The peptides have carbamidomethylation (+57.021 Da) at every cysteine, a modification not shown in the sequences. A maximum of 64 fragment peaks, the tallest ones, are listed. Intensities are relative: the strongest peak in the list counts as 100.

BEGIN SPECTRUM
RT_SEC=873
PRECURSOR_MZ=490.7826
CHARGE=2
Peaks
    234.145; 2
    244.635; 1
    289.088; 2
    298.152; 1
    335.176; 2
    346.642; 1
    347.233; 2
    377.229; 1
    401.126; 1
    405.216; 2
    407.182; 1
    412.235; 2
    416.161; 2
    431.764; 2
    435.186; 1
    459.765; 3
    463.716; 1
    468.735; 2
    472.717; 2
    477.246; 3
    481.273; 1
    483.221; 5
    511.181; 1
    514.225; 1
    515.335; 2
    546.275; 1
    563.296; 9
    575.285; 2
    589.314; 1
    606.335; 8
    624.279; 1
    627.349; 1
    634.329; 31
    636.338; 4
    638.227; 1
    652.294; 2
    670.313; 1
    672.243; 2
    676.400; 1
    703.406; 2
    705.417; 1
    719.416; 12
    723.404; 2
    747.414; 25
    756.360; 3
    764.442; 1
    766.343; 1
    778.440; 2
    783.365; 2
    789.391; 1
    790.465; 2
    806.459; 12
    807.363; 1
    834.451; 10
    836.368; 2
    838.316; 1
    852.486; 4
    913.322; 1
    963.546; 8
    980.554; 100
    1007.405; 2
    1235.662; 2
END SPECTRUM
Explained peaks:
234.15: y2
347.23: y3
723.40: y7
563.30: b5
634.33: b6
747.41: b7
834.45: b8
244.64: b4-H2O++
546.28: b5-NH3
377.23: a3
606.34: a6
719.42: a7
980.55: precursor
Sequence: RTFTGAISK
P(correct): 99%
Modifications: none
Calculated monoisotopic mass: 979.5451 Da
Mass error: +5.7 ppm
Bond coverage: 5 of 8
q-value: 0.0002
Order taken from the database: R1-T2, F3-G5

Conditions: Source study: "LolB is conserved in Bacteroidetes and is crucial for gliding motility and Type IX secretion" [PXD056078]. The biological material was derived from Flavobacterium johnsoniae. Proteins were proteolysed with trypsin. The data come from timsTOF Pro.